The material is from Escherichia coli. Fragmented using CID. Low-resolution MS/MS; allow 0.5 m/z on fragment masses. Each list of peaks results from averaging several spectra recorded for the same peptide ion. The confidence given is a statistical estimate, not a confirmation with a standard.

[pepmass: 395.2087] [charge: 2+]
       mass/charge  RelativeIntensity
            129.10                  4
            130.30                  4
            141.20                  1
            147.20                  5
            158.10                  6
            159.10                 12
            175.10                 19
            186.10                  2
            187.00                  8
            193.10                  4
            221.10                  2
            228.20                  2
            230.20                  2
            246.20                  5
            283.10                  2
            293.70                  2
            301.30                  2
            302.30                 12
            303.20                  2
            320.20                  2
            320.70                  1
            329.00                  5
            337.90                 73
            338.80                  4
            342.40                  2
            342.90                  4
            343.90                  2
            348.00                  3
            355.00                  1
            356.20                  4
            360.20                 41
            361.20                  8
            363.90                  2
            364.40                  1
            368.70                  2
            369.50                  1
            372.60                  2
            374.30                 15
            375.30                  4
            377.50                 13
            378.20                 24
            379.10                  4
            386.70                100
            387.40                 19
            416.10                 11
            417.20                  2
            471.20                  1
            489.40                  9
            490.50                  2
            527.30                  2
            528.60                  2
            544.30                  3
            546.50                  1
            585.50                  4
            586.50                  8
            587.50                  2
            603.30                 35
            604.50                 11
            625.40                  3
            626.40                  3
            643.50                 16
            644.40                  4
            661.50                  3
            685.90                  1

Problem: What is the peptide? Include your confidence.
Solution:
#1 DANDKVK - high

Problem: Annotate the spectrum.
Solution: 129.10: y1-H2O, 147.20: y1, 159.10: a2, 187.00: b2, 246.20: y2, 301.30: b3, 302.30: y5++, 337.90: y6++, 356.20: y3-H2O, 374.30: y3, 375.30: y3 M+1, 386.70: precursor-H2O++, 416.10: b4, 417.20: b4 M+1, 489.40: y4, 490.50: y4 M+1, 527.30: b5-NH3, 544.30: b5, 585.50: y5-H2O, 603.30: y5, 625.40: b6-H2O, 643.50: b6, 644.40: b6 M+1

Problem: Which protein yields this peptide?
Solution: Ribosome-recycling factor (frr, P0A805), residues 134 to 140.